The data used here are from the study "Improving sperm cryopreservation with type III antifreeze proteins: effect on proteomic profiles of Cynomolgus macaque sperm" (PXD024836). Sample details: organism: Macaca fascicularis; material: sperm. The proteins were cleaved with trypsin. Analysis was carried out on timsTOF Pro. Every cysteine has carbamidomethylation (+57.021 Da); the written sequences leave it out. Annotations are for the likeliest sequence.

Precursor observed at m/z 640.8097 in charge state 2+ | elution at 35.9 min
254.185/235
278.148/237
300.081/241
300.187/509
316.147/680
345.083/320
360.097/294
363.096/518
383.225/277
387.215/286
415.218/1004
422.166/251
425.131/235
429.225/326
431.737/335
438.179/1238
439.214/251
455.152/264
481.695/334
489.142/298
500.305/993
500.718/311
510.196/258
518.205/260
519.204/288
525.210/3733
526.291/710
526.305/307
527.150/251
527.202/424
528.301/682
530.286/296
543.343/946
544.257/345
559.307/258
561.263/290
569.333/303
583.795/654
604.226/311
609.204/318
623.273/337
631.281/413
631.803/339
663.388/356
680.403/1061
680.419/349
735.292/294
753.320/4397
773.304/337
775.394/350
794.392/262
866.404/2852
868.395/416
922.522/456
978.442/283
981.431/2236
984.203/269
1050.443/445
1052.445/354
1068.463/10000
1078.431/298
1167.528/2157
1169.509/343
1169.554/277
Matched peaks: y2 (278.148); y3 (438.179); y4 (525.210); y6 (753.320); y7 (866.404); y8 (981.431); y9 (1068.463); y10 (1167.528); b3 (300.187); b4 (415.218); b5 (528.301); y9-H2O (1050.443); a5 (500.305); p-H2O++ (631.803); int SDL (316.147); int DSC-H2O (345.083); int DSC (363.096)
Matches:
* IVSDLIDSCMK, probability 99%
PTMs: only the fixed ones | Formula: C53H93N13O19S2 | Matched intensity: 66% | Cleavages seen: 8 of 10 | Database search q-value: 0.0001 | Precursor neutral mass: 1279.605 Da